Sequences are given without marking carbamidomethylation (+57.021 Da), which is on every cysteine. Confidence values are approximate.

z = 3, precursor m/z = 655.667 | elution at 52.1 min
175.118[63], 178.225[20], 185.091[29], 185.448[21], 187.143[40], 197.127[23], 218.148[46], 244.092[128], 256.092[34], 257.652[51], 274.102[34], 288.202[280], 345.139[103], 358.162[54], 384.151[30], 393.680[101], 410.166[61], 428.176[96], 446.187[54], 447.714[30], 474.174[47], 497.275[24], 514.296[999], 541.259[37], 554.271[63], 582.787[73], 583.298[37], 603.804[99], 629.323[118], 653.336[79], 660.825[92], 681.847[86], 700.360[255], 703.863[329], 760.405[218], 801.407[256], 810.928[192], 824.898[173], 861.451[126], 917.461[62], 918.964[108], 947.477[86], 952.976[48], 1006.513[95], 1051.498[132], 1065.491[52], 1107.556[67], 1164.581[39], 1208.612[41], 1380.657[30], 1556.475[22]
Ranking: no confident match
Neutral mass: 1963.979 Da

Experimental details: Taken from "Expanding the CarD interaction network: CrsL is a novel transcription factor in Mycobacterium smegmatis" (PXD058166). The sample derives from Mycolicibacterium smegmatis. The sample: material: cells; genotype: CarD-FLAG; treatment: anhydrotetracycline induction; dose: 1 ng/mL anhydrotetracycline; time: exponential phase (6 h); medium: Middlebrook 7H9 with 0.2% glycerol and 0.05% Tween 80; extract: anti-FLAG immunoprecipitation eluate. Enzyme: trypsin. The instrument was Orbitrap Fusion Lumos, and the fragmentation method was HCD.